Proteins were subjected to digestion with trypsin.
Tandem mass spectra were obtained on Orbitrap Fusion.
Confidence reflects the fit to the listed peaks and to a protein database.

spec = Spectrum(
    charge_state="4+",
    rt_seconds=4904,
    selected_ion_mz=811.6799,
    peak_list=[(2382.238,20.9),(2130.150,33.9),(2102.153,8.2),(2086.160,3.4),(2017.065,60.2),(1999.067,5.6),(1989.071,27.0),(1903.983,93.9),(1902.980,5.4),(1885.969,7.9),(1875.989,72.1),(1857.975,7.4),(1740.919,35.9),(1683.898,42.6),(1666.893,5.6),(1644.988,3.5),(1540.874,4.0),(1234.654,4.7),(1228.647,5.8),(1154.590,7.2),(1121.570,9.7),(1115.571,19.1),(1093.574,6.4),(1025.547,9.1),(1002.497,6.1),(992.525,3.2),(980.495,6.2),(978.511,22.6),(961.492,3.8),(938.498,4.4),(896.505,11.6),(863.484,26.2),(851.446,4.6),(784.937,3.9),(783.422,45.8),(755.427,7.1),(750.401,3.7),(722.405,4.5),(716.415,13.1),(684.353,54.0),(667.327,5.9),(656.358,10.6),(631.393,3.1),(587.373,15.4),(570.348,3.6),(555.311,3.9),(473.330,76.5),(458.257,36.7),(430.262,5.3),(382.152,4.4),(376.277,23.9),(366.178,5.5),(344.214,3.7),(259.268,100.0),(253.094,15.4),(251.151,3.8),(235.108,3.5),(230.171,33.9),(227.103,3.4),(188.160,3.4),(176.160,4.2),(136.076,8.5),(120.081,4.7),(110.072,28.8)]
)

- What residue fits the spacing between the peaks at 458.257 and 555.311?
  Gap 97.054: proline (P), residue mass 97.053.

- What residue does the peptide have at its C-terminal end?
  K, lysine.

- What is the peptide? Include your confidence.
  [+229.1629]-GGNPEVIEEGK[+229.1629]NGYIIHDFENPK[+229.1629], 90%

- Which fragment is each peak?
  376.277 → y1
473.330 → y2
587.373 → y3
716.415 → y4
863.484 → y5
978.511 → y6
1115.571 → y7
1228.647 → y8
344.214 → b2
458.257 → b3
555.311 → b4
684.353 → b5
783.422 → b6
896.505 → b7
1025.547 → b8
1154.590 → b9
784.937 → b11²⁺
570.348 → y3-NH3
961.492 → y6-NH3
667.327 → b5-NH3
1885.969 → b14-NH3
1999.067 → b15-NH3
430.262 → a3
656.358 → a5
755.427 → a6
227.103 → internal PE
251.151 → internal IH
253.094 → internal HD
366.178 → internal IHD
110.072 → imm(H)
120.081 → imm(F)
136.076 → imm(Y)
230.171 → tag ion

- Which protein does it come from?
  Spore coat protein SA (cotSA, P46915), residues 307 to 329.

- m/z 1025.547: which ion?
  Peak at m/z 1025.547, assigned b8: the first 8 residues (GGNPEVIE), charge 1+.

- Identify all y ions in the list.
  y1, y2, y3, y4, y5, y6, y7 and y8.

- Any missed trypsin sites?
  The chain stayed uncut after K11, which makes 1.